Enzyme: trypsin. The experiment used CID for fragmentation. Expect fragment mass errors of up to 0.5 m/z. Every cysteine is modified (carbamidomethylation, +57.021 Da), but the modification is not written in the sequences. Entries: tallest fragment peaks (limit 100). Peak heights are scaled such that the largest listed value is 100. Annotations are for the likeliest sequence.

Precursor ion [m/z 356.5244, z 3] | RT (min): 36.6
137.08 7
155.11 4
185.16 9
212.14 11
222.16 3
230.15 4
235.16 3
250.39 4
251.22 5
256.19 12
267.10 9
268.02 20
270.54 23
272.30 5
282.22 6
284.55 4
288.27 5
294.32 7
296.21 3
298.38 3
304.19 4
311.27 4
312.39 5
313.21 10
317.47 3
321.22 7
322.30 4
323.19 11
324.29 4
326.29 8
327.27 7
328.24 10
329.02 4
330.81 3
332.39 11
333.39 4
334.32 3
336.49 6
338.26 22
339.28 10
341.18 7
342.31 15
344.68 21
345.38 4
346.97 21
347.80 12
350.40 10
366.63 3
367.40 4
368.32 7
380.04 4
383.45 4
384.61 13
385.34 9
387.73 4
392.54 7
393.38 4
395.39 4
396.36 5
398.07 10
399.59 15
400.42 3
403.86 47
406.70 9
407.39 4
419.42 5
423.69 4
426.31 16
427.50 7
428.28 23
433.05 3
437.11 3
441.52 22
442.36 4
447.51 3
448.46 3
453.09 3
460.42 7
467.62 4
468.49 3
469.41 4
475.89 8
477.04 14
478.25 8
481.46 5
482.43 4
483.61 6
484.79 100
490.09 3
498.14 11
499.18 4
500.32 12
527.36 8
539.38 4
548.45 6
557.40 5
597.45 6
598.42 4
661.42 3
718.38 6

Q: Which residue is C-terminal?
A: K, lysine.

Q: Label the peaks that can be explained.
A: 155.11 y1, 185.16 a2, 256.19 y2, 342.31 b6 2+, 350.40 b3, 385.34 y3, 406.70 b7 2+, 428.28 y7 2+, 484.79 y8 2+, 500.32 y4, 718.38 y6

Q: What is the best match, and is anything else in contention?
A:
  VIHAFDETK[Label:13C(6)15N(2)] - very strong, 99%

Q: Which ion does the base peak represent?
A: For m/z 484.79, the assignment is y8 2+: the last 8 residues (IHAFDETK), charge 2+.

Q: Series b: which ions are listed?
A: b3, b6 and b7.

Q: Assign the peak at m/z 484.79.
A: mz=484.79; ion=y8 2+; description=the last 8 residues (IHAFDETK), charge 2+